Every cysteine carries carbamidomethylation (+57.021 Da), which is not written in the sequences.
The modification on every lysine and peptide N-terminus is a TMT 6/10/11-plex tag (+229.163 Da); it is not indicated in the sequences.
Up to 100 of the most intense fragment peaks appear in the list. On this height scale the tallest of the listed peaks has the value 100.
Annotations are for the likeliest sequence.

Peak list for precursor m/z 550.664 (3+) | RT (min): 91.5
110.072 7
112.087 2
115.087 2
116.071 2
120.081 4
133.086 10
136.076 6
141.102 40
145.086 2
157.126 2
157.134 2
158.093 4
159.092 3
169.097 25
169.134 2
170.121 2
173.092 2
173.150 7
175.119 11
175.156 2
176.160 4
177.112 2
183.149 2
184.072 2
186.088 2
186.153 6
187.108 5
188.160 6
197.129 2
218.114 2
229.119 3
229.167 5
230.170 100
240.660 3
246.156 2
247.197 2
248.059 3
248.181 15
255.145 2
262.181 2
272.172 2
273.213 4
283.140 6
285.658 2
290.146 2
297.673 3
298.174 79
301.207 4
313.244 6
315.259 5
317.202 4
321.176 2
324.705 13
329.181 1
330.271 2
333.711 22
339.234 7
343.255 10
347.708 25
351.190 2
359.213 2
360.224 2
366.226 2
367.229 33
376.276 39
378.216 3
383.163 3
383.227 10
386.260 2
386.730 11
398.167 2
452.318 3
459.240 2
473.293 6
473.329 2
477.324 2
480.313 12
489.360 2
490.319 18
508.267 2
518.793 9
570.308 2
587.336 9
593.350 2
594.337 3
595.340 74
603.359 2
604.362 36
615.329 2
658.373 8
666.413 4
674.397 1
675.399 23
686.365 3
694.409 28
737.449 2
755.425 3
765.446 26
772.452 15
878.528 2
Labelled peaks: 376.276 is y1 +K, 490.319 is y2 +N, 604.362 is y3 +N, 675.399 is y4 +A, 772.452 is y5 +P, 386.730 is y5^2+, 367.229 is b1 +H, 480.313 is b2 +I, 240.660 is b2^2+, 595.340 is b3 +D, 298.174 is b3^2+, 694.409 is b4 +V, 347.708 is b4^2+, 765.446 is b5 +A, 383.227 is b5^2+, 878.528 is b6 +I, 473.293 is y2-NH3, 587.336 is y3-NH3, 658.373 is y4-NH3, 755.425 is y5-NH3, 378.216 is y5-NH3^2+, 339.234 is a1, 452.318 is a2, 666.413 is a4, 737.449 is a5, 141.102 is int. PA-CO, 158.093 is int. AN-CO, 169.097 is int. PA, 186.088 is int. AN, 229.119 is int. ID, 283.140 is int. PAN, 110.072 is imm(H), 230.170 is whole tag
Interpretation: HIDVAIPANNK
P(correct): 99%
Other contenders: none in contention
PTMs: only the fixed ones
Theoretical neutral mass: 1648.9666 Da
Bond coverage: 10 of 10
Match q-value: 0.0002
Order taken from the database: none

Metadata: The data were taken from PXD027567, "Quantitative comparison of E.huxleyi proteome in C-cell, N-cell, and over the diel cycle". Organism of origin: Emiliania huxleyi. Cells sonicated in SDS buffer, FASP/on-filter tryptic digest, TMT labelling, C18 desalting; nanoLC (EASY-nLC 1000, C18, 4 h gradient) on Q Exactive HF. The proteins underwent trypsin digestion. Fragmentation: HCD; instrument: Q Exactive HF.